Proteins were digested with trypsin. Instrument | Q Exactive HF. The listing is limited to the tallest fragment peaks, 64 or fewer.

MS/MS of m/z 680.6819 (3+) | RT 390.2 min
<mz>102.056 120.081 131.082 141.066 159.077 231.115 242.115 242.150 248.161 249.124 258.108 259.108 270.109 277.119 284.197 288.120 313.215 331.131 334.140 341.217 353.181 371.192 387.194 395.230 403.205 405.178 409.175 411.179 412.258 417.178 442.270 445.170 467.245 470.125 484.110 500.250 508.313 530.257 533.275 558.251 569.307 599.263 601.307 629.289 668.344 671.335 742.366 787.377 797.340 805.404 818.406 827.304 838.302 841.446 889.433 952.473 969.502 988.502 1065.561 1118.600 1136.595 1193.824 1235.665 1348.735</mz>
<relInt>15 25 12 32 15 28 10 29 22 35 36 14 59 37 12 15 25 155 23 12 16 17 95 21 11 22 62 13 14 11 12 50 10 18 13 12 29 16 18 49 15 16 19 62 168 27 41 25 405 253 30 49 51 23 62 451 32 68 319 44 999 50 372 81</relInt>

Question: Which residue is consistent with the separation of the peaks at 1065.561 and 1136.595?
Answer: The spacing comes out at 71.034. That corresponds to alanine (A), residue mass 71.037.

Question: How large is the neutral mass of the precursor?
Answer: By the relation M = (m/z − 1.00728) × 3, M is 2039.024 Da.

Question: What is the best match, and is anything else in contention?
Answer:
1. GTEFEGALVALFHC[Carbamidomethyl]LFTK, 0.99

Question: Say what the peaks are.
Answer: 248.161 -> y2, 395.230 -> y3, 508.313 -> y4, 668.344 -> y5, 805.404 -> y6, 403.205 -> y6^2, 952.473 -> y7, 1065.561 -> y8, 1136.595 -> y9, 1235.665 -> y10, 1348.735 -> y11, 159.077 -> b2, 288.120 -> b3, 141.066 -> b2-H2O, 270.109 -> b3-H2O, 417.178 -> b4-H2O, 131.082 -> a2, 231.115 -> int FT-H2O, 242.150 -> int GAL, 249.124 -> int FT, 258.108 -> int EGA, 259.108 -> int EF-H2O, 277.119 -> int EF, 284.197 -> int ALV, 334.140 -> int FEG, 341.217 -> int GALV, 371.192 -> int EGAL, 405.178 -> int FEGA, 411.179 -> int HC[Carbamidomethyl]L, 558.251 -> int LFHC[Carbamidomethyl], 102.056 -> immonium E, 120.081 -> immonium F

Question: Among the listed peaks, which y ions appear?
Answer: y2, y3, y4, y5, y6, y7, y8, y9, y10 and y11.

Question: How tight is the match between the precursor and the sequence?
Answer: Taking 680.6802 as the calculated m/z, the error equals +2.6 ppm.

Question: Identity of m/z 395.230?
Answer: Identity of m/z 395.230: y3 - the last 3 residues (FTK), charge 1+.